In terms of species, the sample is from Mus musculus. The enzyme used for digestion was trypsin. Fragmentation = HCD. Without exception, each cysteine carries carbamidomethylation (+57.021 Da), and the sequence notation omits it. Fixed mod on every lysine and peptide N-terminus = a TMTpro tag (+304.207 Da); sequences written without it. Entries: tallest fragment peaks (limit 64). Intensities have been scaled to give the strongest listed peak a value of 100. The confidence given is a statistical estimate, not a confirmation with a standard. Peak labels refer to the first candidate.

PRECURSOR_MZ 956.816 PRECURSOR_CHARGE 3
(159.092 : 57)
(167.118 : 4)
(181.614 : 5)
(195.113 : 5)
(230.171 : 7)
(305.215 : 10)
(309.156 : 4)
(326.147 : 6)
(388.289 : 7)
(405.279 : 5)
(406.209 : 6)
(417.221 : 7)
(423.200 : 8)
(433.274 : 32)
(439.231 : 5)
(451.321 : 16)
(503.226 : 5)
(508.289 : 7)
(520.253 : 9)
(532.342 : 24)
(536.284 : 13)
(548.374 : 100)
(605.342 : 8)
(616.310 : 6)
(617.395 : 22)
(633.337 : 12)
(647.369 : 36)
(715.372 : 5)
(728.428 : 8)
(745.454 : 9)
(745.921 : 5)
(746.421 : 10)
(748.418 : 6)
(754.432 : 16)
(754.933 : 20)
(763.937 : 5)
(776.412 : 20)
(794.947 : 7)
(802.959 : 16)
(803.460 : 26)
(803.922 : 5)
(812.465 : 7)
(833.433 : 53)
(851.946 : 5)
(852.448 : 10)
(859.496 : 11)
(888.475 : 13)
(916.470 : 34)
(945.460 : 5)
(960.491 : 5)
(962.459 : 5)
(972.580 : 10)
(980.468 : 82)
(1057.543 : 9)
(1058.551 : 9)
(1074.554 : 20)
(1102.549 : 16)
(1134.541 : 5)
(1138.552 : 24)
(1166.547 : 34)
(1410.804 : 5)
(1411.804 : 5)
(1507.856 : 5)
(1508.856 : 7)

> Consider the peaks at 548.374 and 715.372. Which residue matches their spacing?
It works out to 166.998, which fits serine (S) with phosphorylation (residue mass 166.998).

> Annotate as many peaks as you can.
159.092 -> immonium W | 167.118 -> internal-PP-CO | 195.113 -> internal-PP | 305.215 -> intact tag | 309.156 -> internal-PPN | 326.147 -> internal-PNN | 405.279 -> a1 | 406.209 -> internal-PPPN | 423.200 -> internal-PPNN | 433.274 -> b1 | 439.231 -> internal-PNNL | 451.321 -> y1 | 520.253 -> internal-PPPNN | 532.342 -> b2 | 536.284 -> internal-PPNNL | 548.374 -> y2 | 617.395 -> y3-H3PO4 | 633.337 -> internal-PPPNNL | 647.369 -> b3 | 715.372 -> y3 | 745.454 -> y4-H3PO4 | 748.418 -> a4 | 754.432 -> y11-H3PO4^2 | 754.933 -> y11-H3PO4^2 13C | 776.412 -> b4 | 802.959 -> y12-H3PO4^2 | 803.460 -> y12-H3PO4^2 13C | 833.433 -> b5 | 851.946 -> y12^2 | 852.448 -> y12^2 13C | 859.496 -> y5-H3PO4 | 916.470 -> b6-CH4SO | 962.459 -> b6-H2O | 972.580 -> y6-H3PO4 | 980.468 -> b6 | 1102.549 -> b7-CH4SO | 1138.552 -> a7 | 1166.547 -> b7 | 1410.804 -> y10-H3PO4 | 1411.804 -> y10-H3PO4 13C | 1507.856 -> y11-H3PO4 | 1508.856 -> y11-H3PO4 13C

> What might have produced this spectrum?
QVDEGM(ox)WPPPNNLLNQS(ph)PK
Confidence in the match: 99%

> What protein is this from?
SRC kinase signaling inhibitor 1 (Srcin1, Q9QWI6), residues 895 to 913.